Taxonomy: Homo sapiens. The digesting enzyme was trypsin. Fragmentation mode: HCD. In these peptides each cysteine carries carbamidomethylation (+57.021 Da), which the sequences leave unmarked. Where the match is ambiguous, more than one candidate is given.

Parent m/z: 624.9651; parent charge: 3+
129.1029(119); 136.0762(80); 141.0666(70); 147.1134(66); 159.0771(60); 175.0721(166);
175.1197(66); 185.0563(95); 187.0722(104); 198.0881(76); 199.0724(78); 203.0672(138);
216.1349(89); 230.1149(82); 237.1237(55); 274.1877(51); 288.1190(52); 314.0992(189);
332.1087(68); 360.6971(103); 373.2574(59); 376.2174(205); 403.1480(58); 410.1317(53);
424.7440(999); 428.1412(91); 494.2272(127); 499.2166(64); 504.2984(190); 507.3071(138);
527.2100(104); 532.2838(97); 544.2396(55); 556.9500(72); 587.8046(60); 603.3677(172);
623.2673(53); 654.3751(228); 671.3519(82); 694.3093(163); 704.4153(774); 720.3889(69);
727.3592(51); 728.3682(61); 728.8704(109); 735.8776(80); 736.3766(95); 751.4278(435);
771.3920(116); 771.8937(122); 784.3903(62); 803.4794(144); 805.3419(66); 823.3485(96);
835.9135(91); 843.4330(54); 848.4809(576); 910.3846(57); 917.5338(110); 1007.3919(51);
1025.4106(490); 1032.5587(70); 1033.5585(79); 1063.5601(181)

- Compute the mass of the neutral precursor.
  1871.873 Da, where the mass equals 3 times (m/z − 1.00728).

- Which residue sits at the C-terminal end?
  K (lysine).

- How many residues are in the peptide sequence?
  Its length is 16 residues.

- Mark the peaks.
  147.1134,y1 +K
507.3071,y4 +GFR
654.3751,y5 +F
751.4278,y6 +P
376.2174,y6++
848.4809,y7 +P
424.7440,y7++
671.3519,y11++
735.8776,y12++ +E
771.3920,y13++ +A
835.9135,y14++ +E
203.0672,b2 +DS
332.1087,b3 +E
403.1480,b4 +A
910.3846,b8
1025.4106,b9 +D
129.1029,y1-H2O
727.3592,y12-NH3++
185.0563,b2-H2O
314.0992,b3-H2O
1007.3919,b9-H2O
175.0721,a2
216.1349,internal-SK
288.1190,internal-SEA
494.2272,internal-SKYD
136.0762,imm(Y)
736.3766,y12++ 13C
771.8937,y13++ 13C

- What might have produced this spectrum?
  DSEAESKYDPPFGFRK
Match confidence: firm, 99%
Other possibilities: none found

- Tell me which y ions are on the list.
  y1, y4, y5, y6, y7, y11, y12, y13 and y14.

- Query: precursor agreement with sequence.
  Calculated m/z 624.9636 implies an error of +2.4 ppm.

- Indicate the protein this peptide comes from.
  Lactosylceramide alpha-2,3-sialyltransferase (ST3GAL5, Q9UNP4), residues 151 to 166.